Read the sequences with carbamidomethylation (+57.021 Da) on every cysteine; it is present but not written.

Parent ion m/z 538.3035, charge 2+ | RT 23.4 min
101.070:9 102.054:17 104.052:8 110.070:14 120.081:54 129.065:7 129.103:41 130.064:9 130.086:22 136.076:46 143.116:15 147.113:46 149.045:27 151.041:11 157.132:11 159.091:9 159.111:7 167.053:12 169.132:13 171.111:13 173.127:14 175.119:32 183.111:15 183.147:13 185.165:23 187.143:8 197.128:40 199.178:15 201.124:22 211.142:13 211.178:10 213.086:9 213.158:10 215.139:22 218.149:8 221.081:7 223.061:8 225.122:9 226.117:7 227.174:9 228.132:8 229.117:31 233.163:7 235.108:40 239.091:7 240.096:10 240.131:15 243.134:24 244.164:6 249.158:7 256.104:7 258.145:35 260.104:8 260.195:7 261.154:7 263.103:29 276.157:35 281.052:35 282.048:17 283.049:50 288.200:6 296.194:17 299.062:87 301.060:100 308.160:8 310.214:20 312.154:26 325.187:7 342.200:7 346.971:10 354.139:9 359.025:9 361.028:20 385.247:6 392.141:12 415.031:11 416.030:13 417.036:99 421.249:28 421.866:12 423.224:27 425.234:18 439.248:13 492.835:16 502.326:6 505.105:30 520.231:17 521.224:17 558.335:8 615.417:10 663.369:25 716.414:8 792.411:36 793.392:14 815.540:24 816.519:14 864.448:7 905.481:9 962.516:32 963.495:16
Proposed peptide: IGIEMLMLR, 90%
PTMs: none | Precursor mass error: -0.5 ppm | Share of listed intensity explained: 10% | Bonds covered: 6 of 8 | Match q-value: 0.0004 | Source protein: DNA polymerase III subunit gamma/tau (dnaX, Q9KT51) | Position in protein: 346-354 | Organism: Vibrio cholerae
Peaks accounted for: 792.411 is y6 | 175.119 is y1 | 962.516 is y8 | 663.369 is y5 | 102.054 is imm. E | 143.116 is a2 | 171.111 is b2 | 905.481 is y7 | 104.052 is imm. M | 288.200 is y2

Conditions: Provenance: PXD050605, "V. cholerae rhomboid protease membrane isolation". Taxonomy: Vibrio cholerae O1 biovar El Tor str. N16961. The sample: strain: N16961; material: membrane fraction; fraction: gel band 10. The sample was digested using trypsin. Data were collected on Orbitrap Fusion Lumos.